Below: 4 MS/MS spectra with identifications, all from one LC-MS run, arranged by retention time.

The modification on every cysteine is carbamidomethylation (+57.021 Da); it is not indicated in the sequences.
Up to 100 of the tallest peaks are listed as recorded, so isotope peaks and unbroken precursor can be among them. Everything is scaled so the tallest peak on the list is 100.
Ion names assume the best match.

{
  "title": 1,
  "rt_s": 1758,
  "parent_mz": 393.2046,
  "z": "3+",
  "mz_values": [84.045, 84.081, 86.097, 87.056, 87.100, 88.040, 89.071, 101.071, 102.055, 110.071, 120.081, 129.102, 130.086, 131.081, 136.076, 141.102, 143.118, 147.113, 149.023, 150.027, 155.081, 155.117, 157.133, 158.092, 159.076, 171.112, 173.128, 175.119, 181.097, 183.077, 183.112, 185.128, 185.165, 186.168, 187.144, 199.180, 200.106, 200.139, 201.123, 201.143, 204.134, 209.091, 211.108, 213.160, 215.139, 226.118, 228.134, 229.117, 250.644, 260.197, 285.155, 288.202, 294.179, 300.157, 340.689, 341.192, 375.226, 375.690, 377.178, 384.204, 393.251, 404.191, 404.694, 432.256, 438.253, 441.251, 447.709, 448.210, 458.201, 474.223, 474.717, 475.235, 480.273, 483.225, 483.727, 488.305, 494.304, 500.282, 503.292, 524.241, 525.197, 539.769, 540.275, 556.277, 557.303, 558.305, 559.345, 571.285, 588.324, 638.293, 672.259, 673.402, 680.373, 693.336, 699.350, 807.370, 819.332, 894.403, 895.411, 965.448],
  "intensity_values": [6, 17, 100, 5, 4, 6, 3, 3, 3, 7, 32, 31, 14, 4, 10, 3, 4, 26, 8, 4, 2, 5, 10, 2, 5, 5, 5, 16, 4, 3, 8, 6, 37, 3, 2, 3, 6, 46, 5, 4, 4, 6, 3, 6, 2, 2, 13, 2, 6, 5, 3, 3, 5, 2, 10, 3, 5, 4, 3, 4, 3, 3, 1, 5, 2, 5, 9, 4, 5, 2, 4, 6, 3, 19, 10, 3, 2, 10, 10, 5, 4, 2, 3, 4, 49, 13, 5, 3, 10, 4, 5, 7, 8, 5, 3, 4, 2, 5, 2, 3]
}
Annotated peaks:
* 86.10 = immonium L/I
* 185.17 = a2
* 120.08 = immonium F
* 129.10 = y1-H2O
* 147.11 = y1
* 483.23 = y8 2+
* 84.08 = immonium K-NH3
* 130.09 = y1-NH3
* 483.73 = y8 2+ iso1
* 447.71 = y7 2+
* 110.07 = immonium H
* 88.04 = immonium D
* 213.16 = b2
* 693.34 = y5
* 294.18 = y2
* 87.06 = immonium N
* 441.25 = y3
* 894.40 = y7
* 556.28 = y4
* 87.10 = immonium L/I iso1
* 448.21 = y7 2+ iso1
* 474.72 = y8-NH3 2+
* 807.37 = y6
* 404.19 = y6 2+
* 186.17 = a2 iso1
* 540.28 = y9 2+ iso1
* 965.45 = y8
* 895.41 = y7 iso1
* 474.22 = y8-H2O 2+
* 539.77 = y9 2+
* 404.69 = y6 2+ iso1
Top hit: VIASNHDFFK (confidence 99%)
Neutral mass: 1176.592 Da

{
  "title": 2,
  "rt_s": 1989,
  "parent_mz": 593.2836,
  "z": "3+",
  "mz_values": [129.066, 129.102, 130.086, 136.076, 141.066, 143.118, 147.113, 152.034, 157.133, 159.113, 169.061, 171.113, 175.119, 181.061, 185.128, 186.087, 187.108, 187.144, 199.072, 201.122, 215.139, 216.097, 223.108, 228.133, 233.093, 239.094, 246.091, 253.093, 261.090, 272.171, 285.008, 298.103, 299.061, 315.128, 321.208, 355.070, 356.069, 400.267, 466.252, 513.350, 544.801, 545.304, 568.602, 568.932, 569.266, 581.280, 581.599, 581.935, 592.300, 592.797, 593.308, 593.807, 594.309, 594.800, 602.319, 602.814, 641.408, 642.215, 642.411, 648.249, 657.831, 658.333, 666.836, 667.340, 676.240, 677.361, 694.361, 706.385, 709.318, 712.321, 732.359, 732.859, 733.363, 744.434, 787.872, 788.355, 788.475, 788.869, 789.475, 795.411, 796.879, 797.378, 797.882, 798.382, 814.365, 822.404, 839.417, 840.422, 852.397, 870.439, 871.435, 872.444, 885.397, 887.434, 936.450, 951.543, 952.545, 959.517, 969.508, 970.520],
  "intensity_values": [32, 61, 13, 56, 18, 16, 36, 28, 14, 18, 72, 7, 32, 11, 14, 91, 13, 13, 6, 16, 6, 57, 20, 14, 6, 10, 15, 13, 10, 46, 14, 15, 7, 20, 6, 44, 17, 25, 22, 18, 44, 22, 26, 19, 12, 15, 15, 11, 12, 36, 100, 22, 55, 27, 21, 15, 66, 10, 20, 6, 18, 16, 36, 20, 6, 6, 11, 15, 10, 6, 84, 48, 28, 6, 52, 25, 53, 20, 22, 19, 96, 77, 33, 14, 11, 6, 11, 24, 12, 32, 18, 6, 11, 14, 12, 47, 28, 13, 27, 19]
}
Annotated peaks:
* 796.88 = y13 2+
* 186.09 = b2
* 732.36 = y12 2+
* 797.38 = y13 2+ iso1
* 169.06 = b2-NH3
* 641.41 = y6
* 136.08 = immonium Y
* 788.48 = y7
* 787.87 = y13-H2O 2+
* 732.86 = y12 2+ iso1
* 951.54 = y8
* 272.17 = y2
* 544.80 = y9 2+
* 666.84 = y11 2+
* 797.88 = y13 2+ iso2
* 129.07 = GA internal
* 175.12 = y1
* 952.55 = y8 iso1
* 733.36 = y12 2+ iso2
* 400.27 = y3
* 789.48 = y7 iso1
* 545.30 = y9 2+ iso1
* 602.32 = y10 2+
* 315.13 = b3
* 642.41 = y6 iso1
* 667.34 = y11 2+ iso1
* 513.35 = y4
* 657.83 = y11-H2O 2+
* 658.33 = y11-H2O 2+ iso1
* 298.10 = b3-NH3
* 157.13 = AL-CO internal
* 185.13 = AL internal
* 798.38 = y13 2+ iso3
* 253.09 = DH internal
* 852.40 = y14-NH3 2+
* 261.09 = EM internal
* 321.21 = y6 2+
* 233.09 = EM-CO internal
Top hit: GQEMEDHYFGALKPR (confidence 99%)
Neutral mass: 1776.829 Da

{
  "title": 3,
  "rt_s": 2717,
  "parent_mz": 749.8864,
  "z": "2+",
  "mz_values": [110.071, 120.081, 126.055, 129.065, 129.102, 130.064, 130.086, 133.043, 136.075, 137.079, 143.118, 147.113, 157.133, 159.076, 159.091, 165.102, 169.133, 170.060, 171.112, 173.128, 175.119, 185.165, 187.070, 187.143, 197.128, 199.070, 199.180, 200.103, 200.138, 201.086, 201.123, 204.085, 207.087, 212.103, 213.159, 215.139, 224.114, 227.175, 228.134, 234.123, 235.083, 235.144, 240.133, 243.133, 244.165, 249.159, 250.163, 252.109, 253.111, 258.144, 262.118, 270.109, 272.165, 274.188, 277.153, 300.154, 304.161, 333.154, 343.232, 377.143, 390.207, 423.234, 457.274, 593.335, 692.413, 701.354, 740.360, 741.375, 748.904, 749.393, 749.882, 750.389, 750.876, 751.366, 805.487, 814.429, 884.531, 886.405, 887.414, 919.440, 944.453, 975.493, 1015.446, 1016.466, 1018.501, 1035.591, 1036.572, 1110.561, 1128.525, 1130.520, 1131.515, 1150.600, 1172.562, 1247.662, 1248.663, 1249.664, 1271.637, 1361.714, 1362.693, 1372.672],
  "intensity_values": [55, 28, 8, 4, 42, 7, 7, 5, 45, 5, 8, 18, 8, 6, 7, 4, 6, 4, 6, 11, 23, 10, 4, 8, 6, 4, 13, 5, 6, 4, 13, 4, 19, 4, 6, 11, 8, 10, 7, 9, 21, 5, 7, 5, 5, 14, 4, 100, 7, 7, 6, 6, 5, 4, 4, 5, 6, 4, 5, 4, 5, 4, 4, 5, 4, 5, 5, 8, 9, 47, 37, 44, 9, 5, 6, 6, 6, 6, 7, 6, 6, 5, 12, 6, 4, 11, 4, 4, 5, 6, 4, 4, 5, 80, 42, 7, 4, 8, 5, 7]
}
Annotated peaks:
* 252.11 = b2
* 1247.66 = y11
* 110.07 = immonium H
* 750.39 = prec 2+ iso1
* 1248.66 = y11 iso1
* 749.88 = prec 2+
* 120.08 = immonium F
* 175.12 = y1
* 235.08 = b2-NH3
* 1035.59 = y9
* 1361.71 = y12
* 224.11 = a2
* 741.38 = prec-NH3 2+
* 1249.66 = y11 iso2
* 253.11 = b2 iso1
* 805.49 = y7
* 593.34 = y5
* 1150.60 = y10
* 423.23 = y3
* 692.41 = y6
Top hit: HNPDTELVAVFTR (confidence 99%)
Neutral mass: 1497.758 Da

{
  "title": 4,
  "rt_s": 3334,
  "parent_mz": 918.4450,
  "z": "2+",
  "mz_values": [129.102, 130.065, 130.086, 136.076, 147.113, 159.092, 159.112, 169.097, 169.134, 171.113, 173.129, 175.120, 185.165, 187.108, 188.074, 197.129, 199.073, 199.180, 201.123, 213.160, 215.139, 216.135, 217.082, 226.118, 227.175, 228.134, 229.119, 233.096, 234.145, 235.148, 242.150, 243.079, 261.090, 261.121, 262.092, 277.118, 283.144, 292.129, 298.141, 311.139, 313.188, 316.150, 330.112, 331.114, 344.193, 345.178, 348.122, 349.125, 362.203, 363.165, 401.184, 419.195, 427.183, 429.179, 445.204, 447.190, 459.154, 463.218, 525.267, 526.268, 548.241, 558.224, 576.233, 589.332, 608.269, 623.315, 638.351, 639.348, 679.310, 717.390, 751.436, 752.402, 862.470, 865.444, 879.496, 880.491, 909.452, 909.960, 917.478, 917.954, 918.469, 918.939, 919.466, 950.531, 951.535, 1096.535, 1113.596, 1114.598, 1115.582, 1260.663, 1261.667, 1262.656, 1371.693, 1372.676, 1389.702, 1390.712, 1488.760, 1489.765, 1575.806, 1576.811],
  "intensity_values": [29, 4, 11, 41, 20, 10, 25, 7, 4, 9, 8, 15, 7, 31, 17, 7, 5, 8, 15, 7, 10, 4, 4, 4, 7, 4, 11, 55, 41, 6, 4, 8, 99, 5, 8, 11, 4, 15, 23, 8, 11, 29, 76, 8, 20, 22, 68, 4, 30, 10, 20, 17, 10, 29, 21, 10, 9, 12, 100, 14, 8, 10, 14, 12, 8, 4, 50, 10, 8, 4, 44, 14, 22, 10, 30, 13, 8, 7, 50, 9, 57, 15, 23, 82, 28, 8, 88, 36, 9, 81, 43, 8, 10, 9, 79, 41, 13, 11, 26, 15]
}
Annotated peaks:
* 525.27 = y4
* 261.09 = b2
* 1113.60 = y9
* 950.53 = y8
* 1260.66 = y10
* 1389.70 = y11
* 330.11 = b3-H2O
* 348.12 = b3
* 233.10 = a2
* 638.35 = y5
* 751.44 = y6
* 1261.67 = y10 iso1
* 234.15 = y2
* 136.08 = immonium Y
* 1390.71 = y11 iso1
* 1114.60 = y9 iso1
* 187.11 = SV internal
* 362.20 = y3
* 879.50 = y7
* 129.10 = y1-H2O
* 429.18 = b4-H2O
* 316.15 = ESV internal
* 951.54 = y8 iso1
* 1575.81 = y13
* 159.11 = SV-CO internal
* 298.14 = ESV-H2O internal
* 862.47 = y7-NH3
* 345.18 = y3-NH3
* 147.11 = y1
* 344.19 = y3-H2O
* 419.20 = a4
* 1576.81 = y13 iso1
* 201.12 = VE-CO internal
* 292.13 = YQ internal
* 576.23 = b5
* 526.27 = y4 iso1
* 880.49 = y7 iso1
* 463.22 = SVEF internal
* 277.12 = EF internal
* 229.12 = VE internal
* 313.19 = AQL internal
* 130.09 = y1-NH3
* 558.22 = b5-H2O
* 447.19 = b4
* 1371.69 = y11-H2O
* 363.17 = YAQ internal
* 1372.68 = y11-NH3
* 243.08 = b2-H2O
* 548.24 = a5
* 199.18 = LL-CO internal
* 331.11 = b3-H2O iso1
* 311.14 = FY internal
* 262.09 = b2 iso1
* 227.18 = LL internal
* 169.10 = SV-H2O internal
* 235.15 = y2 iso1
* 199.07 = ES-H2O internal
* 242.15 = QL internal
* 216.14 = y2-H2O
* 283.14 = FY-CO internal
* 349.13 = b3 iso1
* 217.08 = ES internal
Top hit: MESVEFYAQLLYQSK (confidence 99%)
Neutral mass: 1834.875 Da

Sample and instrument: Protease used: trypsin.